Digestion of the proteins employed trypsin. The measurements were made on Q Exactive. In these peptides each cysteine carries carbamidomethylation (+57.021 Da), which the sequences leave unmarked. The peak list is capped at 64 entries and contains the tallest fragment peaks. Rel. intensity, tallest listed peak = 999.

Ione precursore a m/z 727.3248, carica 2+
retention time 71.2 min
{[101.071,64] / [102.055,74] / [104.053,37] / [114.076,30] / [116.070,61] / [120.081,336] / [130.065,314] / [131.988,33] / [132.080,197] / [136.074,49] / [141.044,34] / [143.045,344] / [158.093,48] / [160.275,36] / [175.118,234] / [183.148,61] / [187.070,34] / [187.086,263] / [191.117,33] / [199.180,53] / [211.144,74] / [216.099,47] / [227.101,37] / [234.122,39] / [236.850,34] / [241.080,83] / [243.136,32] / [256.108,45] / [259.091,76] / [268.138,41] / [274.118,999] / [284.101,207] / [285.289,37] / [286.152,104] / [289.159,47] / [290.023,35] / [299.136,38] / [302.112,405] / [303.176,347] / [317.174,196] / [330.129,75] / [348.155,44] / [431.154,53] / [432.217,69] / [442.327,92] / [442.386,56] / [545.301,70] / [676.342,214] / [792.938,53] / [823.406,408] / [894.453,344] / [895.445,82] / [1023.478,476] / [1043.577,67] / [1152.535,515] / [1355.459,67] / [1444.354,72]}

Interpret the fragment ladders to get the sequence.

Neutral mass 1452.635 Da (precursor m/z 727.3248, 2+).

From the C-terminus, the y series, with water plus one proton (19.018) as its origin:
y1 175.118: +156.100 = R
y2 303.176: +128.058 = Q
y3 432.217: +129.041 = E
y4 545.301: +113.084 = L/I
y5 676.342: +131.041 = M
y6 823.406: +147.064 = F
y7 894.453: +71.047 = A
y9 1152.535: +258.082 = possibly E + E
What remains between the final y ion and the whole peptide (MH+)? 301.11 = perhaps D + W (order unknown)

Here is the b series, read from the N-terminus and starting from a proton (1.007):
b2 302.112: +301.105 = perhaps D + W (order unknown)
b3 431.154: +129.042 = E

Given the precursor mass, the b ion at 431.154 and the y ion at 894.453 break bonds that are 129.04 apart: E

These singly charged ions give only part of the sequence: <gap 301.105>EEAFMLEQR. L is written for L/I.

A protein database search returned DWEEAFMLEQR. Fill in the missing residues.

DW weighs 301.106, for the gap of 301.105.
The peptide's calculated mass is 1452.634 Da.

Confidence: high, 99%
Peak labels: a2+ at 274.118; y9+ at 1152.535; y6+ at 823.406; b2+ at 302.112; y2+ at 303.176; y7+ at 894.453; F immonium at 120.081; y1+ at 175.118; y5+ at 676.342; b2-H2O+ at 284.101; y2-NH3+ at 286.152; int EE-H2O at 241.080; int EE at 259.091; int EEA at 330.129; E immonium at 102.055; y4+ at 545.301; y3+ at 432.217; Q immonium at 101.071; b3+ at 431.154; y1-NH3+ at 158.093; int EAF at 348.155; M immonium at 104.053